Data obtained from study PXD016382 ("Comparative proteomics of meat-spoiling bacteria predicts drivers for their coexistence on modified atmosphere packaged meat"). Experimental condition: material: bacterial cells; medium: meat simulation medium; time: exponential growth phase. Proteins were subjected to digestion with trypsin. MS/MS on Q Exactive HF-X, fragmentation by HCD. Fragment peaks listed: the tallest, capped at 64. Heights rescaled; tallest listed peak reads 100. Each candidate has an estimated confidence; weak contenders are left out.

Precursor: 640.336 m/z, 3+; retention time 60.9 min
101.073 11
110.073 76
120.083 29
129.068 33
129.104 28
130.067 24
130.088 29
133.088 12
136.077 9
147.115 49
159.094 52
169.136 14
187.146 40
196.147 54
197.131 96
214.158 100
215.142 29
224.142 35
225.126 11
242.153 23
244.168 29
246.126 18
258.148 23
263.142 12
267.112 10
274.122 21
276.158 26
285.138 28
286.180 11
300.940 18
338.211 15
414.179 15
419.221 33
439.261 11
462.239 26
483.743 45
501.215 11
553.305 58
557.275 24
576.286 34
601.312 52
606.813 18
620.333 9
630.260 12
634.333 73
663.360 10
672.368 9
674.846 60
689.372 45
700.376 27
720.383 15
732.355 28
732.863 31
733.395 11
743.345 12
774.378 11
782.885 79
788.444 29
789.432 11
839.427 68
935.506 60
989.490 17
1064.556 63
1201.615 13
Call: QILTDFHEFVLNWEK 99%
Mods: none
Molecular formula: C91H131N21O25
Calculated monoisotopic mass: 1917.9625 Da
Neutral mass: 1917.986 Da
Order not shown by the fragments: Q1-I2
What each peak is:
214.158	a(2)
197.131	int. LT-H2O
782.885	y(12)(2+)
110.073	Imm-H
634.333	p-H2O(3+)
839.427	y(13)(2+)
1064.556	y(8)
674.846	y(10)(2+)
935.506	y(7)
553.305	b(5)-H2O
159.094	Imm-W
601.312	y(9)(2+)
147.115	y(1)
689.372	y(5)
483.743	b(8)-H2O(2+)
187.146	int. LT-CO
224.142	b(2)-H2O
576.286	y(4)
419.221	b(7)-H2O(2+)
732.863	y(11)(2+) 13C
215.142	int. LT
788.444	y(6)
120.083	Imm-F
130.088	y(1)-NH3
732.355	y(11)(2+)
129.104	y(1)-H2O
285.138	int. FH
700.376	b(6)-H2O
276.158	y(2)
462.239	y(3)
557.275	b(9)-H2O(2+)
258.148	y(2)-H2O
242.153	b(2)
606.813	b(10)-H2O(2+)
720.383	b(12)-H2O(2+)
338.211	b(3)-NH3
1201.615	y(9)
774.378	y(12)-NH3(2+)
501.215	int. TDFH
439.261	b(4)-NH3
225.126	b(2)-NH3
101.073	a(1)
267.112	int. HE
663.360	b(11)-H2O(2+)
672.368	b(11)(2+)